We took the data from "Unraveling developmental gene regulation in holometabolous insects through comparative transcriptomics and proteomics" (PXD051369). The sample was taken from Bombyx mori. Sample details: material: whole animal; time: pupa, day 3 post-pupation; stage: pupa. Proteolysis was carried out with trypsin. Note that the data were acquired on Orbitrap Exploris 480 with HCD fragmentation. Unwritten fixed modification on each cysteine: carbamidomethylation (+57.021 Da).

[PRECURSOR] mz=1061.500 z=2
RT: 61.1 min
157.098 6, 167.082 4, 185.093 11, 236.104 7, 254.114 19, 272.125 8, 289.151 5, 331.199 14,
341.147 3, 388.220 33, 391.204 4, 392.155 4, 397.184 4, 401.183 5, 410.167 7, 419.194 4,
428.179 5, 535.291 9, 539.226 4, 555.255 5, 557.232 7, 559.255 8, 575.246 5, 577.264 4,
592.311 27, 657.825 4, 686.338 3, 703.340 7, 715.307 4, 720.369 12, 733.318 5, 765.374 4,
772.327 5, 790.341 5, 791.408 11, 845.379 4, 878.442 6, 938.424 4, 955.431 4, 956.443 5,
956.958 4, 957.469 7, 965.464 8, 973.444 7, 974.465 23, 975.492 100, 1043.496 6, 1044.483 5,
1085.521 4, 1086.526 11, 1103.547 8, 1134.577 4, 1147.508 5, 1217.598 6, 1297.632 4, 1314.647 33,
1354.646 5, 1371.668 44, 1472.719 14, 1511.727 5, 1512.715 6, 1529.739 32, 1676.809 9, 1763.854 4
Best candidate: SSPSSFGTGPNQPSAQGFGPSK
Probability: 99%
Calculated monoisotopic mass: 2120.9763 Da
Bond coverage: 18 of 21
Source protein: Putative cuticle protein (BmorCPR12, C0H6K3)
Taxon: Bombyx mori
Residues whose order the peaks leave open: P20-K22
Ions assigned: 975.49 (y10) | 1371.67 (y14) | 388.22 (y4) | 1314.65 (y13) | 1529.74 (y16) | 592.31 (y6) | 974.47 (y20^2+) | 254.11 (b3-H2O) | 1472.72 (y15) | 331.20 (y3) | 720.37 (y7) | 791.41 (y8) | 1086.53 (y11-NH3) | 185.09 (int(SP)) | 535.29 (y5) | 1676.81 (y17) | 1103.55 (y11) | 965.46 (y20-H2O^2+) | 272.13 (b3) | 703.34 (y7-NH3) | 1217.60 (y12) | 157.10 (int(SP-CO)) | 878.44 (y9) | 1512.72 (y16-NH3) | 428.18 (b5-H2O) | 1354.65 (y14-NH3) | 790.34 (b9-H2O) | 1511.73 (y16-H2O) | 733.32 (b8-H2O) | 575.25 (b6-H2O) | 1147.51 (b12) | 577.26 (int(PSSFGT)) | 1763.85 (y18) | 1297.63 (y13-NH3) | 167.08 (int(SP-H2O)) | 397.18 (int(GPNQ)) | 419.19 (int(PSSF)) | 657.83 (y13^2+) | 765.37 (y16^2+) | 341.15 (b4-H2O) | 686.34 (y14^2+)